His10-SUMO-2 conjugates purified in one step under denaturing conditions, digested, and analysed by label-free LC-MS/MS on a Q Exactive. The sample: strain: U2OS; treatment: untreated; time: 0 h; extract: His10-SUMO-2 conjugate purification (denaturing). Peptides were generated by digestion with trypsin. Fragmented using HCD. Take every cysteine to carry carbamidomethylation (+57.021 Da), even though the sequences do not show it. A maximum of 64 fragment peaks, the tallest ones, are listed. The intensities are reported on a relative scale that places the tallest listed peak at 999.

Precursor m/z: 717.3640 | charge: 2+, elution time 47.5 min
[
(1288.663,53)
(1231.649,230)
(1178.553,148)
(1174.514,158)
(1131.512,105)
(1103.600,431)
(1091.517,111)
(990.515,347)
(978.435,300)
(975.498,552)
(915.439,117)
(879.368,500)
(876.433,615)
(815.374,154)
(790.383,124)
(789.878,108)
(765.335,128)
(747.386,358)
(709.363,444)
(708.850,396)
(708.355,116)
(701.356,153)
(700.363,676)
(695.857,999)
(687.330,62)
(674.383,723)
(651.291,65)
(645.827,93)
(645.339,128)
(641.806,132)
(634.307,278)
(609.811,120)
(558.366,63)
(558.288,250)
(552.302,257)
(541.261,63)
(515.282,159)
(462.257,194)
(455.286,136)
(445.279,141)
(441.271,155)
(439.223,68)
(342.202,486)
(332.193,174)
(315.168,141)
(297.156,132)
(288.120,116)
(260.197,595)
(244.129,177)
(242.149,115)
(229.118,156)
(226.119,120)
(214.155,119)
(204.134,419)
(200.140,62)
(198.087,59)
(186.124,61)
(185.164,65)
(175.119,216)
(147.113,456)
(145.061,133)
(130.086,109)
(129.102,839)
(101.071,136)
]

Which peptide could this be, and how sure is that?
(+43.01)-TADKVELGDSDLK, probability 0.90

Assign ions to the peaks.
129.102 = y1-H2O; 130.086 = y1-NH3; 145.061 = b1; 147.113 = y1; 198.087 = b2-H2O; 260.197 = y2; 315.168 = internal ADK; 342.202 = internal VEL; 462.257 = y4; 541.261 = b5-NH3; 552.302 = y10²⁺; 558.288 = b5; 609.811 = y11²⁺; 634.307 = y6; 645.339 = y12²⁺; 687.330 = b6; 708.355 = precursor-H2O²⁺; 708.850 = precursor-NH3²⁺; 747.386 = y7; 876.433 = y8; 975.498 = y9; 1103.600 = y10; 1174.514 = b11

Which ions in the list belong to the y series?
y1, y2, y4, y6, y7, y8, y9, y10, y11 and y12.

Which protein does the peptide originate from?
Nuclear factor related to kappa-B-binding protein (NFRKB, Q6P4R8), residues 246 to 258.

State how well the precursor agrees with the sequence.
The error is +6.2 ppm, given a calculated m/z of 717.3596.

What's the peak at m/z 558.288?
m/z 558.288 is b5: the first 5 residues (TADKV), charge 1+.